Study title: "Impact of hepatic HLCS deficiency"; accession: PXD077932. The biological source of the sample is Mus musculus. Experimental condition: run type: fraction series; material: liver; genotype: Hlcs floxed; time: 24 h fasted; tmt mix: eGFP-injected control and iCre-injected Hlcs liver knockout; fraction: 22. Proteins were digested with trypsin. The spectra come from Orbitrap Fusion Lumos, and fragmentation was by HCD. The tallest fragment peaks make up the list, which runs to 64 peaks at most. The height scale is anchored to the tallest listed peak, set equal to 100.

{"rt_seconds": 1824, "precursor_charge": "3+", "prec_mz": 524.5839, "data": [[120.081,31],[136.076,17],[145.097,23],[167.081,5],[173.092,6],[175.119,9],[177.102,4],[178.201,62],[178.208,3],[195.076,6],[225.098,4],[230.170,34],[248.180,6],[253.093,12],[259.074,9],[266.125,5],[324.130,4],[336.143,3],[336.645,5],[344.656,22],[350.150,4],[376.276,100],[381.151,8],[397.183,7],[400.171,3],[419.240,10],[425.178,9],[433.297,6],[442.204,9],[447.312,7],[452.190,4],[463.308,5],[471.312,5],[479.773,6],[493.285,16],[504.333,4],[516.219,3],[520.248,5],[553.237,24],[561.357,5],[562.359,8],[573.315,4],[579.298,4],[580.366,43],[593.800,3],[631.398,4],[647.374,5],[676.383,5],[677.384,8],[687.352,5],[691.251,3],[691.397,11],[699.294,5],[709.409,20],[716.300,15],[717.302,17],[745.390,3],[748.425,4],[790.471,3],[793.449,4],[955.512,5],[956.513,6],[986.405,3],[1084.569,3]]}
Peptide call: TADHQYM[+15.9949]EGFK[+229.1629]
Probability: 99%
PTMs: oxidation on M7 and a TMT 6/10/11-plex tag on K11
Formula: C66[13C]4H103N16[15N]O22S
Source protein: Hsp90 co-chaperone Cdc37 (Cdc37, Q61081)
Observed mass: 1570.730 Da
Residues the ladder does not order: T1-A2, D3-H4, G9-F10
Assigned peaks:
y1	376.276
y3	580.366
y4	709.409
b2	173.092
b4	425.178
b5	553.237
b6	716.300
y3-H2O	562.359
y4-H2O	691.397
y6-CH4SO	955.512
a2	145.097
a4	397.183
int(DH-CO)	225.098
int(DH)	253.093
int(HQ)	266.125
int(ADH)	324.130
int(DHQ)	381.151
int(ADHQ)	452.190
immonium F	120.081
immonium Y	136.076
cleaved tag	230.170